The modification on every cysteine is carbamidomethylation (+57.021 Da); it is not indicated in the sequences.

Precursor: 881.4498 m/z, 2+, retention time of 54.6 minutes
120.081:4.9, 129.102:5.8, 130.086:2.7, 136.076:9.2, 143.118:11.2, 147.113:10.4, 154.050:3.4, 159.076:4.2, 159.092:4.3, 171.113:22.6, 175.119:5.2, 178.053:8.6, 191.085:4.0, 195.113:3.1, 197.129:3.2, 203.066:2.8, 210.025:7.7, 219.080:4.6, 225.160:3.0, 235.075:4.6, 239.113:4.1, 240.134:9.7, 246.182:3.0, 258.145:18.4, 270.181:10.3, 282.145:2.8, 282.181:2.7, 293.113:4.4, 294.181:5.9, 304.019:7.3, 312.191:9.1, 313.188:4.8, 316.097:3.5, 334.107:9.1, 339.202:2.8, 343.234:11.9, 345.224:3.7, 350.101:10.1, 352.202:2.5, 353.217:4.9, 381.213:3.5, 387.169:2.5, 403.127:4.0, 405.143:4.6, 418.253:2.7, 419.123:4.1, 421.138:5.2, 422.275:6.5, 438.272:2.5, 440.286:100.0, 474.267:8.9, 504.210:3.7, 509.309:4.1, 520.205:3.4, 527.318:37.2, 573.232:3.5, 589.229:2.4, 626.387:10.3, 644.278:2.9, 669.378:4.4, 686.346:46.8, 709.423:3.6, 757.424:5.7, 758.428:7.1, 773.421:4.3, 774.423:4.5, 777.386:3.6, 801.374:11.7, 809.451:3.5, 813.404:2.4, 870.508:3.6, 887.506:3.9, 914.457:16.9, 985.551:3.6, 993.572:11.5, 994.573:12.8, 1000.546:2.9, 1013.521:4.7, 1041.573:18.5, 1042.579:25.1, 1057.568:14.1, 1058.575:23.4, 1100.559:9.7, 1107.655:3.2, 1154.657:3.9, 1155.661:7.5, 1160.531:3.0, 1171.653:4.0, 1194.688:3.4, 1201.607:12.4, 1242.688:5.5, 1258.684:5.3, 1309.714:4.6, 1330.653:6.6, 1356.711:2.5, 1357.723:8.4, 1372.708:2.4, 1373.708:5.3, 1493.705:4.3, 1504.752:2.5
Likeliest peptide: VASM[Oxidation]DSIGNLMVSPPVK at M+1
Confidence: 85%
Modifications: oxidation on M4
Monoisotopic mass: 1759.8848 Da
Explained intensity: 46%
Source protein: Inactive protein-arginine deiminase type-6 (PADI6, Q6TGC4)
Residues: 410-426
Organism: Homo sapiens
Stretches of unproven order: V1-A2, G8-N9
Assignments: 129.102 y1-H2O+, 130.086 y1-NH3+, 143.118 a2+, 147.113 y1+, 171.113 b2+, 240.134 b3-H2O+, 246.182 y2+, 258.145 b3+, 282.145 internal SPP, 294.181 internal PPV, 343.234 y3+, 350.101 internal SM[Oxidation]D, 381.213 internal VSPP, 387.169 b4-H2O+, 421.138 internal ASM[Oxidation]D, 422.275 y4-H2O+, 440.286 y4+, 509.309 y5-H2O+, 520.205 b5+, 527.318 y5+, 589.229 b6-H2O+, 626.387 y6+, 757.424 y7+, 758.428 y7+ M+1, 870.508 y8+, 1041.573 y10+, 1042.579 y10+ M+1, 1154.657 y11+, 1155.661 y11+ M+1, 1356.711 y13+, 1357.723 y13+ M+1

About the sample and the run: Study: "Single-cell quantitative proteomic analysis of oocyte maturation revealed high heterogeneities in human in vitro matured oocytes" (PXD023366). The specimen is from Homo sapiens. Sample conditions: material: oocyte (single cell); time: germinal vesicle stage; treatment: none (immature). Digestion of the proteins employed trypsin. The mass spectrometer used was Q Exactive HF, with HCD as the fragmentation method.